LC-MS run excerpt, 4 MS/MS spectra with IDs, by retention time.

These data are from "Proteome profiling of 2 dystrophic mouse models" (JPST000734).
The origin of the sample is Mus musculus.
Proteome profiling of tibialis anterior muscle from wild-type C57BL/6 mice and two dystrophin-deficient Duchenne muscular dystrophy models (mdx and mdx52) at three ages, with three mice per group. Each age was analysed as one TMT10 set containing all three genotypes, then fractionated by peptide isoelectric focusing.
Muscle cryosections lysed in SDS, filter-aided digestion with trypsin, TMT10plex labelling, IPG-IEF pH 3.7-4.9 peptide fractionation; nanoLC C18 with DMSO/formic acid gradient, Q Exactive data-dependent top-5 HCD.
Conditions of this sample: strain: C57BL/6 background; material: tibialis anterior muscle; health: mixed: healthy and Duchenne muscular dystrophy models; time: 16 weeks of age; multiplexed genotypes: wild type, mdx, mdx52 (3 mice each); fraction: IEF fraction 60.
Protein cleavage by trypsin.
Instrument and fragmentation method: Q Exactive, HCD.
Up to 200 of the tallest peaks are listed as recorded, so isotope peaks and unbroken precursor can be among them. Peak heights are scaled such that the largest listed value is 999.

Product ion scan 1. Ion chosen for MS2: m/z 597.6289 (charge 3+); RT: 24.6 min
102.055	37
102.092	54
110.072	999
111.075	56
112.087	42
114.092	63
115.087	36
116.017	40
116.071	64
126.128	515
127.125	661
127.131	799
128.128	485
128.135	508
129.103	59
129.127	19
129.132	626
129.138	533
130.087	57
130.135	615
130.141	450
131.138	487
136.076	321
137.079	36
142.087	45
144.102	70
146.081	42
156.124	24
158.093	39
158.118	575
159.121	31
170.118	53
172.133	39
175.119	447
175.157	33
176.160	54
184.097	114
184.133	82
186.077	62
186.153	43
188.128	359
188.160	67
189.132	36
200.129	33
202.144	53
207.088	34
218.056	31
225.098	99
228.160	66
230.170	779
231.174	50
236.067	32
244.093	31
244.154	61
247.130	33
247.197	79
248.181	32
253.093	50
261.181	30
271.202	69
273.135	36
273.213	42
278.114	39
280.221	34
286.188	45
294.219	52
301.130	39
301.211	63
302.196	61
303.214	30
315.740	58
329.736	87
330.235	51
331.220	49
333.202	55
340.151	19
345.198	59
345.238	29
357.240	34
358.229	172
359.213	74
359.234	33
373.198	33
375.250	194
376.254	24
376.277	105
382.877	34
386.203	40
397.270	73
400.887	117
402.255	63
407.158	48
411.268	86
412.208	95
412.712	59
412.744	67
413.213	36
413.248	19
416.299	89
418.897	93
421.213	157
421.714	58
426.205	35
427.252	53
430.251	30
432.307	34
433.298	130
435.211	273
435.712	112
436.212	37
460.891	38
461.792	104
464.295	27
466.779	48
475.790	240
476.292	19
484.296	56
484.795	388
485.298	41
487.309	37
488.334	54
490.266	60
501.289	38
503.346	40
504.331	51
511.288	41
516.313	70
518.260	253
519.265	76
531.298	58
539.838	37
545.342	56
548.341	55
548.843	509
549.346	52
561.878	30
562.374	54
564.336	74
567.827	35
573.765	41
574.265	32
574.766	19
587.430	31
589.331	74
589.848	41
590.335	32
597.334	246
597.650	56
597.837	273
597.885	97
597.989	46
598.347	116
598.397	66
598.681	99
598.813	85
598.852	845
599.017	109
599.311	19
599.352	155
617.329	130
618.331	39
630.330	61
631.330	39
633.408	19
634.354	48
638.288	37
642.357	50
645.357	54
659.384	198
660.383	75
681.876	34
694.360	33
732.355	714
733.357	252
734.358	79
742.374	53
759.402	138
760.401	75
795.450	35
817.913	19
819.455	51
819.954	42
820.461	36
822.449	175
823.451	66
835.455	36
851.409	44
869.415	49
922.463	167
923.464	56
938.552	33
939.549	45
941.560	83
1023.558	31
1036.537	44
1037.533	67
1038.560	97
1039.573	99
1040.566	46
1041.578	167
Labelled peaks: 175.119: y1; 516.313: y3; 645.357: y4; 759.402: y5; 922.463: y6; 358.229: b1; 518.260: b2; 617.329: b3; 732.355: b4; 869.415: b5; 435.211: b5²⁺; 573.765: b7²⁺; 638.288: b8²⁺; 158.093: y1-NH3; 386.203: y2-NH3; 742.374: y5-NH3; 851.409: b5-H2O; 426.205: b5-H2O²⁺; 490.266: a2; 589.331: a3; 407.158: internal-YNE; 102.055: immonium E; 110.072: immonium H; 112.087: immonium R-NH3; 136.076: immonium Y; 230.170: intact tag; 126.128: reporter ion; 127.125: reporter ion; 127.131: reporter ion; 128.128: reporter ion; 128.135: reporter ion; 129.127: reporter ion; 129.132: reporter ion; 129.138: reporter ion; 130.135: reporter ion; 130.141: reporter ion; 131.138: reporter ion; 111.075: immonium H M+1; 137.079: immonium Y M+1; 231.174: intact tag M+1; 359.234: b1 M+1; 435.712: b5²⁺ M+1; 436.212: b5²⁺ M+2; 519.265: b2 M+1; 574.265: b7²⁺ M+1; 574.766: b7²⁺ M+2; 590.335: a3 M+1; 618.331: b3 M+1; 733.357: b4 M+1; 734.358: b4 M+2; 760.401: y5 M+1; 923.464: y6 M+1
Ranked matches:
  (tmt)-QC(cam)VDHYNEIK(succ)R, highly likely, 85%
  something unlisted, less likely, 15%

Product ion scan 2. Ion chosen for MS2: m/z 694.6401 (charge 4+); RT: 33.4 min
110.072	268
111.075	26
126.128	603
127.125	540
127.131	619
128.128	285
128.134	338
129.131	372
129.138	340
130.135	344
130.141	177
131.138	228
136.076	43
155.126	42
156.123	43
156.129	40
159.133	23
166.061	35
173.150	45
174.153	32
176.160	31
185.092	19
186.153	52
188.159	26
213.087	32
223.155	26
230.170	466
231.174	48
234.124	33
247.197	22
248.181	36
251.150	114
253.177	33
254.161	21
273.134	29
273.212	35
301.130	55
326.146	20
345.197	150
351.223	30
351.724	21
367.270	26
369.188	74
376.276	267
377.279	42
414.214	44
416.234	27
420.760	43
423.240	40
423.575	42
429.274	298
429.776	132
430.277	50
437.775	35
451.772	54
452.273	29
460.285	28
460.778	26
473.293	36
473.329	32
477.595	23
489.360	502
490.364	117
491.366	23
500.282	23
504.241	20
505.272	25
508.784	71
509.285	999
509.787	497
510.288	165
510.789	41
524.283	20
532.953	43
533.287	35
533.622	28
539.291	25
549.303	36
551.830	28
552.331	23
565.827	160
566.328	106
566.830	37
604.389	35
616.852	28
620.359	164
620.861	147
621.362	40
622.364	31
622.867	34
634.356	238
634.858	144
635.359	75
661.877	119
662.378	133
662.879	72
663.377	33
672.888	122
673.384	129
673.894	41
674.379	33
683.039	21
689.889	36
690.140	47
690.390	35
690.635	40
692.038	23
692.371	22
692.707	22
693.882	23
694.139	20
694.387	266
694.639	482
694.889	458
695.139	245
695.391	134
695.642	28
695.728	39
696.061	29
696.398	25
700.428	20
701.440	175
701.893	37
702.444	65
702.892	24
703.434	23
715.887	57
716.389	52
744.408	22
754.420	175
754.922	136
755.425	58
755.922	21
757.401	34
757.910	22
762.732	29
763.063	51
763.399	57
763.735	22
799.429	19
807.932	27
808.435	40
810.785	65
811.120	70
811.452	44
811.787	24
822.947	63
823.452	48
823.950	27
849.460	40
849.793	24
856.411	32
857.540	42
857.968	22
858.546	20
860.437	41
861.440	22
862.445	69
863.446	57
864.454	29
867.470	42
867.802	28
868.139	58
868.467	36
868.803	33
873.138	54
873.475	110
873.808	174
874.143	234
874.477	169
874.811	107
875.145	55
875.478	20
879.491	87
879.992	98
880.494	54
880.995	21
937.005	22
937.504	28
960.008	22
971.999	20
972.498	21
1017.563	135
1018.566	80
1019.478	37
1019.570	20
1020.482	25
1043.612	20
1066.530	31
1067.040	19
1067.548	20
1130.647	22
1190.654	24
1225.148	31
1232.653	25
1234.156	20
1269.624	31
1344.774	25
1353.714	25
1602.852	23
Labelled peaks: 376.276: y1; 489.360: y2; 604.389: y3; 701.440: y4; 351.223: y4²⁺; 857.540: y5; 429.274: y5²⁺; 1043.612: y7; 1344.774: y10; 672.888: y10²⁺; 754.420: y11²⁺; 822.947: y12²⁺; 879.491: y13²⁺; 937.005: y14²⁺; 810.785: y17³⁺; 345.197: b1; 416.234: b2; 451.772: b4²⁺; 1017.563: b5; 509.285: b5²⁺; 1130.647: b6; 565.827: b6²⁺; 634.356: b7²⁺; 423.240: b7³⁺; 715.887: b8²⁺; 477.595: b8³⁺; 692.038: b14³⁺; 762.732: b16³⁺; 420.760: y5-NH3²⁺; 500.282: b5-H2O²⁺; 757.401: b9-H2O²⁺; 807.932: b10-H2O²⁺; 689.889: parent-H2O⁴⁺; 694.387: parent⁴⁺; 185.092: internal-PD-CO; 213.087: internal-PD; 223.155: internal-LH-CO; 251.150: internal-LH; 254.161: internal-RP; 273.134: internal-HY-CO; 301.130: internal-HY; 369.188: internal-DRP; 414.214: internal-LHY; 110.072: immonium H; 136.076: immonium Y; 230.170: intact tag; 126.128: reporter ion; 127.125: reporter ion; 127.131: reporter ion; 128.128: reporter ion; 128.134: reporter ion; 129.131: reporter ion; 129.138: reporter ion; 130.135: reporter ion; 130.141: reporter ion; 131.138: reporter ion; 111.075: immonium H M+1; 231.174: intact tag M+1; 351.724: y4²⁺ M+1; 377.279: y1 M+1; 423.575: b7³⁺ M+1; 429.776: y5²⁺ M+1; 430.277: y5²⁺ M+2; 452.273: b4²⁺ M+1; 490.364: y2 M+1; 491.366: y2 M+2; 509.787: b5²⁺ M+1; 510.288: b5²⁺ M+2; 510.789: b5²⁺ M+3; 566.328: b6²⁺ M+1; 566.830: b6²⁺ M+2; 634.858: b7²⁺ M+1; 635.359: b7²⁺ M+2; 673.384: y10²⁺ M+1; 690.140: parent-H2O⁴⁺ M+1; 690.390: parent-H2O⁴⁺ M+2; 690.635: parent-H2O⁴⁺ M+3; 692.371: b14³⁺ M+1; 692.707: b14³⁺ M+2; 694.639: parent⁴⁺ M+1; 694.889: parent⁴⁺ M+2; 695.139: parent⁴⁺ M+3; 702.444: y4 M+1; 716.389: b8²⁺ M+1; 754.922: y11²⁺ M+1; 755.425: y11²⁺ M+2; 755.922: y11²⁺ M+3; 763.063: b16³⁺ M+1; 763.399: b16³⁺ M+2; 763.735: b16³⁺ M+3; 808.435: b10-H2O²⁺ M+1; 811.120: y17³⁺ M+1; 811.452: y17³⁺ M+2; 811.787: y17³⁺ M+3; 823.452: y12²⁺ M+1; 823.950: y12²⁺ M+2; 858.546: y5 M+1; 879.992: y13²⁺ M+1; 880.494: y13²⁺ M+2; 880.995: y13²⁺ M+3; 937.504: y14²⁺ M+1; 1018.566: b5 M+1; 1019.570: b5 M+2
Ranked matches:
  (tmt)-DAK(tmt)EN(deam)LHYTTVADRPDIK(tmt) picked at isotope +1, highly likely, 90%

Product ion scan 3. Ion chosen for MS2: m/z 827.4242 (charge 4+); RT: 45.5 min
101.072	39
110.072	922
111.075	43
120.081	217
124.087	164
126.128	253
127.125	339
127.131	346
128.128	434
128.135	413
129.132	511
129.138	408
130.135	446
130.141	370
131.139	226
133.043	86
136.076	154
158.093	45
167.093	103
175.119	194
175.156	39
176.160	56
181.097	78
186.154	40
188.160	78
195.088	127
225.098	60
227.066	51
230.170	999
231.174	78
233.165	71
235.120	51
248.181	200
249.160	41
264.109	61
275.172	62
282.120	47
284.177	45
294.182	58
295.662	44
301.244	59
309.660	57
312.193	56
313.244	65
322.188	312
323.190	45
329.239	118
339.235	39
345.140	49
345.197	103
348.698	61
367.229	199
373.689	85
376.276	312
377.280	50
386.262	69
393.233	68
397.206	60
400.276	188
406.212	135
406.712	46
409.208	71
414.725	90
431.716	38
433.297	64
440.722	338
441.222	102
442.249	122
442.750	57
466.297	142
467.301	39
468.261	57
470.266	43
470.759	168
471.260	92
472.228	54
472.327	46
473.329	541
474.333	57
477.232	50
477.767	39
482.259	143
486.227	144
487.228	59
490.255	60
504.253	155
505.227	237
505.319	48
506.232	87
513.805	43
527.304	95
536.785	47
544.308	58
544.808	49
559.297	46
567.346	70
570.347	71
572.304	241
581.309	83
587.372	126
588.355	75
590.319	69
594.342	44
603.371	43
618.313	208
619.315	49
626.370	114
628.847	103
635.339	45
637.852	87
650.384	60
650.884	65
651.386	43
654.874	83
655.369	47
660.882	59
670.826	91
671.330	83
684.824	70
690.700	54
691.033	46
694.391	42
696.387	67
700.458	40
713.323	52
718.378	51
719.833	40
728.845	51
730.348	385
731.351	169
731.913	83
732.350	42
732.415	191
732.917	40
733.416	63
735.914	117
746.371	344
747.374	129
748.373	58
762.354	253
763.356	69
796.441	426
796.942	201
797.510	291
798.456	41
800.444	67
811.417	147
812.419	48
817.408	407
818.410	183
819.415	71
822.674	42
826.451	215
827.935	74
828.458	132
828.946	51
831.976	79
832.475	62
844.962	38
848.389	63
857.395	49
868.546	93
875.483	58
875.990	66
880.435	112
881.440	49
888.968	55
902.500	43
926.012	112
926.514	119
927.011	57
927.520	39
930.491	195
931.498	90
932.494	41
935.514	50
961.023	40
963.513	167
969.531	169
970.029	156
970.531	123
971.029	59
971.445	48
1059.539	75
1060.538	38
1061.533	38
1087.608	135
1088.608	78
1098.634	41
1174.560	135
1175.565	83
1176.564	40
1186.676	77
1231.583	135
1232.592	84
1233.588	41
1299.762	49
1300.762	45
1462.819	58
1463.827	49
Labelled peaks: 175.119: y1; 504.253: y4; 730.348: y6; 1087.608: y7; 544.308: y7²⁺; 1186.676: y8; 1299.762: y9; 650.384: y9²⁺; 1462.819: y10; 731.913: y10²⁺; 831.976: y12²⁺; 875.483: y13²⁺; 926.012: y14²⁺; 969.531: y15²⁺; 345.197: b1; 505.227: b2; 618.313: b3; 746.371: b4; 817.408: b5; 930.491: b6; 1059.539: b7; 1174.560: b8; 1231.583: b9; 684.824: b10²⁺; 158.093: y1-NH3; 713.323: y6-NH3; 961.023: y15-NH3²⁺; 719.833: b11-NH3²⁺; 477.232: a2; 590.319: a3; 718.378: a4; 902.500: a6; 822.674: parent-H2O⁴⁺; 264.109: internal-GHS-H2O; 282.120: internal-GHS; 345.140: internal-ENT; 101.072: immonium Q; 110.072: immonium H; 133.043: immonium C(cam); 136.076: immonium Y; 230.170: intact tag; 126.128: reporter ion; 127.125: reporter ion; 127.131: reporter ion; 128.128: reporter ion; 128.135: reporter ion; 129.132: reporter ion; 129.138: reporter ion; 130.135: reporter ion; 130.141: reporter ion; 131.139: reporter ion; 111.075: immonium H M+1; 231.174: intact tag M+1; 506.232: b2 M+1; 544.808: y7²⁺ M+1; 619.315: b3 M+1; 650.884: y9²⁺ M+1; 651.386: y9²⁺ M+2; 731.351: y6 M+1; 732.350: y6 M+2; 732.415: y10²⁺ M+1; 732.917: y10²⁺ M+2; 733.416: y10²⁺ M+3; 747.374: b4 M+1; 748.373: b4 M+2; 818.410: b5 M+1; 819.415: b5 M+2; 832.475: y12²⁺ M+1; 875.990: y13²⁺ M+1; 926.514: y14²⁺ M+1; 927.011: y14²⁺ M+2; 927.520: y14²⁺ M+3; 931.498: b6 M+1; 932.494: b6 M+2; 970.029: y15²⁺ M+1; 970.531: y15²⁺ M+2; 971.029: y15²⁺ M+3; 1060.538: b7 M+1; 1061.533: b7 M+2; 1088.608: y7 M+1; 1175.565: b8 M+1; 1176.564: b8 M+2; 1232.592: b9 M+1; 1233.588: b9 M+2; 1300.762: y9 M+1; 1463.827: y10 M+1
Ranked matches:
  (tmt)-DC(cam)LQALEDGHSTSSIYLVK(tmt)PENTNR picked at isotope +1, highly likely, 90%

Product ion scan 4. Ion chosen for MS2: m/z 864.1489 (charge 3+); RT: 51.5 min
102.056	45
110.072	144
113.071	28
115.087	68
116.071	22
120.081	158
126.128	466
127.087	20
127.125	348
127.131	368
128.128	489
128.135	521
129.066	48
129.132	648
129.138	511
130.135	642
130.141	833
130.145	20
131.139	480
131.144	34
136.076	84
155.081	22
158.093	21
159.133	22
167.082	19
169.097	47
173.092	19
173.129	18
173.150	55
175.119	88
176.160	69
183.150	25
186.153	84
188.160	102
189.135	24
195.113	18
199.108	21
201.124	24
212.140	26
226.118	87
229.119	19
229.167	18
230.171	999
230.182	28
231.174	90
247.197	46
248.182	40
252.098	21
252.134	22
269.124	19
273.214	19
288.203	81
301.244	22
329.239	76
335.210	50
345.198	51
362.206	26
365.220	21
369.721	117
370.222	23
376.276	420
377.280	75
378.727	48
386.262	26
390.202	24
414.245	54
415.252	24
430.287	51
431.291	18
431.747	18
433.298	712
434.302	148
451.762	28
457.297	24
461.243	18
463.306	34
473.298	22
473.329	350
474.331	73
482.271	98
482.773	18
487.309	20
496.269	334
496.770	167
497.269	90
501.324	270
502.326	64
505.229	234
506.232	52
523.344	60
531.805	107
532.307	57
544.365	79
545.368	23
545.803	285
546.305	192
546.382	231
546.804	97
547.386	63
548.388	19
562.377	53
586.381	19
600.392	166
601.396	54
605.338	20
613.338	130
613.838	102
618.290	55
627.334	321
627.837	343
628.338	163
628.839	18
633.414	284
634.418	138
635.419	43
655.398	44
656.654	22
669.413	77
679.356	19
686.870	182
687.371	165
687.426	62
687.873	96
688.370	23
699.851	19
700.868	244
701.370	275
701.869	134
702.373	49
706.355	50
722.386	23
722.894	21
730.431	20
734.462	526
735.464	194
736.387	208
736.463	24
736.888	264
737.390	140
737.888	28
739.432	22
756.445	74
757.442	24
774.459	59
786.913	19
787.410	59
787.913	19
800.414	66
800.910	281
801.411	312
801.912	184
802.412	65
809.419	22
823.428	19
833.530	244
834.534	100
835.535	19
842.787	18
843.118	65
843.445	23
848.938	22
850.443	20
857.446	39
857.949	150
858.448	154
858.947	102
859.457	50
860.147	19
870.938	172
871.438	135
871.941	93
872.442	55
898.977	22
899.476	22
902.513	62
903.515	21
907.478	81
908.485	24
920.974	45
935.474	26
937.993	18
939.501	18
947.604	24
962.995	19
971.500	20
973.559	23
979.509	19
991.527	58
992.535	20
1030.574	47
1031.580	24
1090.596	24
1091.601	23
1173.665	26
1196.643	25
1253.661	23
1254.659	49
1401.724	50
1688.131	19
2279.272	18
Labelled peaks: 376.276: y1; 433.298: y2; 546.382: y3; 633.414: y4; 734.462: y5; 833.530: y6; 390.202: b1; 505.229: b2; 431.747: b3²⁺; 991.527: b4; 496.269: b4²⁺; 1090.596: b5; 545.803: b5²⁺; 1253.661: b6; 627.334: b6²⁺; 700.868: b7²⁺; 736.387: b8²⁺; 800.910: b9²⁺; 362.206: a1; 173.129: internal-VT-CO; 201.124: internal-VT; 229.119: internal-EV; 487.309: internal-K(tmt)E; 586.381: internal-K(tmt)EV; 102.056: immonium E; 120.081: immonium F; 136.076: immonium Y; 230.171: intact tag; 126.128: reporter ion; 127.125: reporter ion; 127.131: reporter ion; 128.128: reporter ion; 128.135: reporter ion; 129.132: reporter ion; 129.138: reporter ion; 130.135: reporter ion; 130.141: reporter ion; 130.145: reporter ion; 131.139: reporter ion; 131.144: reporter ion; 231.174: intact tag M+1; 377.280: y1 M+1; 434.302: y2 M+1; 496.770: b4²⁺ M+1; 497.269: b4²⁺ M+2; 506.232: b2 M+1; 546.305: b5²⁺ M+1; 546.804: b5²⁺ M+2; 547.386: y3 M+1; 548.388: y3 M+2; 627.837: b6²⁺ M+1; 628.338: b6²⁺ M+2; 628.839: b6²⁺ M+3; 634.418: y4 M+1; 635.419: y4 M+2; 701.370: b7²⁺ M+1; 701.869: b7²⁺ M+2; 702.373: b7²⁺ M+3; 735.464: y5 M+1; 736.463: y5 M+2; 736.888: b8²⁺ M+1; 737.390: b8²⁺ M+2; 737.888: b8²⁺ M+3; 801.411: b9²⁺ M+1; 801.912: b9²⁺ M+2; 802.412: b9²⁺ M+3; 834.534: y6 M+1; 835.535: y6 M+2; 992.535: b4 M+1; 1091.601: b5 M+1; 1254.659: b6 M+1
Ranked matches:
  (tmt)-C(cam)DK(tmt)EVYFAERVTSLGK(tmt) picked at isotope +1, almost certain, 99%